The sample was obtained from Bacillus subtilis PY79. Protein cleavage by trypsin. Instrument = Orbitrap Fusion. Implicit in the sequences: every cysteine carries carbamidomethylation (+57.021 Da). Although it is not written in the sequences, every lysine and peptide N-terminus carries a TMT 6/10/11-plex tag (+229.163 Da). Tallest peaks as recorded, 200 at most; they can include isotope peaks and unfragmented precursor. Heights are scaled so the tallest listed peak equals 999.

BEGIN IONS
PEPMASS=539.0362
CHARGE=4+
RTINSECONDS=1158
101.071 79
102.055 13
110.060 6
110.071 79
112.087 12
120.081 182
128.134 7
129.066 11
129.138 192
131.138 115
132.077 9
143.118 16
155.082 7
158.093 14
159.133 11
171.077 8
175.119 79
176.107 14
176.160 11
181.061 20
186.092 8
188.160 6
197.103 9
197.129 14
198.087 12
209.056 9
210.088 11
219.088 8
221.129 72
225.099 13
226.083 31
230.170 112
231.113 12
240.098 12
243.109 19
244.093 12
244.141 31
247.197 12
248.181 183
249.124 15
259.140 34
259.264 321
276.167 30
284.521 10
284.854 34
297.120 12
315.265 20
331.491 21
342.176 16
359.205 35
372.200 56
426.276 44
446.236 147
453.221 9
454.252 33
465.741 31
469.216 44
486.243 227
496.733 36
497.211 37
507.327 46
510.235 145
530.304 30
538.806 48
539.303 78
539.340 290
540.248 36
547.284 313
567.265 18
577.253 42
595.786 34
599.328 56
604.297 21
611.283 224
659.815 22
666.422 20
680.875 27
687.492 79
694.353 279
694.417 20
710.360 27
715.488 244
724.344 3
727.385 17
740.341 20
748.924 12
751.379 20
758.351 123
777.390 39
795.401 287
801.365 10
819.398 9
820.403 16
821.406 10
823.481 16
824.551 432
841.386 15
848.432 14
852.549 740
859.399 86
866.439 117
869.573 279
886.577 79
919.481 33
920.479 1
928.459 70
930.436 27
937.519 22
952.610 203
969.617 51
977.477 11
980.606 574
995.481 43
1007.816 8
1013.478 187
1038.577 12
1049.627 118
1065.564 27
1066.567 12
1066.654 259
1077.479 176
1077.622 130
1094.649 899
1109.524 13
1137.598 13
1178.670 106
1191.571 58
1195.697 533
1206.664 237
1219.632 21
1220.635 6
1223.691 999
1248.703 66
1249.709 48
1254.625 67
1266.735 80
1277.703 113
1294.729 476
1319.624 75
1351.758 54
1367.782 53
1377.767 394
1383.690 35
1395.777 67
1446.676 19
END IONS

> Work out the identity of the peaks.
175.119 y1 | 276.167 y2 | 510.235 y4 | 611.283 y5 | 758.351 y6 | 859.399 y7 | 930.436 y8 | 715.488 b2 | 852.549 b3 | 284.854 b3^3 | 980.606 b4 | 1094.649 b5 | 1223.691 b6 | 1294.729 b7 | 1395.777 b8 | 158.093 y1-NH3 | 259.140 y2-NH3 | 359.205 y3-CH4SO | 446.236 y4-CH4SO | 547.284 y5-CH4SO | 694.353 y6-CH4SO | 740.341 y6-H2O | 795.401 y7-CH4SO | 841.386 y7-H2O | 866.439 y8-CH4SO | 995.481 y9-CH4SO | 1109.524 y10-CH4SO | 1077.622 b5-NH3 | 1206.664 b6-NH3 | 1277.703 b7-NH3 | 1377.767 b8-H2O | 687.492 a2 | 824.551 a3 | 952.610 a4 | 1066.654 a5 | 1195.697 a6 | 1266.735 a7 | 1367.782 a8 | 221.129 TF-CO internal | 226.083 NE-H2O internal | 231.113 TF-H2O internal | 243.109 QN internal | 244.093 NE internal | 249.124 TF internal | 101.071 immonium Q | 102.055 immonium E | 110.071 immonium H | 112.087 immonium R-NH3 | 120.081 immonium F | 230.170 cleaved tag | 128.134 reporter ion | 129.138 reporter ion | 131.138 reporter ion

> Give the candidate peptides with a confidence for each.
QKHQNEATFTSM(+15.99)TR
Assignment confidence: 99%